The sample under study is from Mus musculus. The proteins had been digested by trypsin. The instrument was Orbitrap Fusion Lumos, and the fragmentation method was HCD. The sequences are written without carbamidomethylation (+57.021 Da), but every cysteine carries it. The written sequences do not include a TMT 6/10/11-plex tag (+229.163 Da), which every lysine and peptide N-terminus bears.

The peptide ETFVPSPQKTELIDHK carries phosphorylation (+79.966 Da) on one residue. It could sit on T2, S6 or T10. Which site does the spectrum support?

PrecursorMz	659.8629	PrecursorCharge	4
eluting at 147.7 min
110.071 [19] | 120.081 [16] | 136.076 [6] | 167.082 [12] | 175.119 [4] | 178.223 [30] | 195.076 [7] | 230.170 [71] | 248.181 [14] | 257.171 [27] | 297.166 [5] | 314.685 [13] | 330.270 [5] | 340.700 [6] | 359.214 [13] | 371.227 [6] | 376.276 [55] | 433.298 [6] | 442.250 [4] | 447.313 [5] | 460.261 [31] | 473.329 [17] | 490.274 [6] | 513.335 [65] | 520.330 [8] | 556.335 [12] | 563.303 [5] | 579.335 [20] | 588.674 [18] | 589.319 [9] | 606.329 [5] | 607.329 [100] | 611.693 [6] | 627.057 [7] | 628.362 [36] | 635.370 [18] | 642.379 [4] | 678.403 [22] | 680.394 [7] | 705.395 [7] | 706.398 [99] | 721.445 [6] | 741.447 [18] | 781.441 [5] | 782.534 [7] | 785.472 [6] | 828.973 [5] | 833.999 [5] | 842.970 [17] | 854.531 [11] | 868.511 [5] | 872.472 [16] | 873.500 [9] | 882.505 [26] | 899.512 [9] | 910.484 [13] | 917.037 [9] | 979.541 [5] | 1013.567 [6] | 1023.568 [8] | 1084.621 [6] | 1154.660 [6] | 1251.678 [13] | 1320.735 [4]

Ion(s) b2 at 460.261, b3 at 607.329 and b4 at 706.398: match for S6, no match for T2. Supporting ion data: y10^3 at 556.335, y9^2 at 785.472 and y7 at 1084.621. Fit: S6, not T10. The modification is placed on S6, which gives ETFVPS[Phospho]PQKTELIDHK.

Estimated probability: 0.99
Peak labels: 110.071 immonium H; 120.081 immonium F; 230.170 cleaved tag; 257.171 y2^2; 314.685 y3^2; 359.214 b1; 371.227 y4^2; 376.276 y1; 442.250 b2-H2O; 460.261 b2; 513.335 y2; 556.335 y10^3; 579.335 a3; 589.319 b3-H2O; 607.329 b3; 628.362 y3; 635.370 p-H3PO4^4; 678.403 a4; 706.398 b4; 721.445 y8^2; 741.447 y4; 785.472 y9^2; 833.999 y10^2; 842.970 b11-H3PO4^2; 854.531 y5; 868.511 y11-H3PO4^2; 872.472 b6-H3PO4; 899.512 b12-H3PO4^2; 917.037 y12-H3PO4^2; 1013.567 b14-H3PO4^2; 1084.621 y7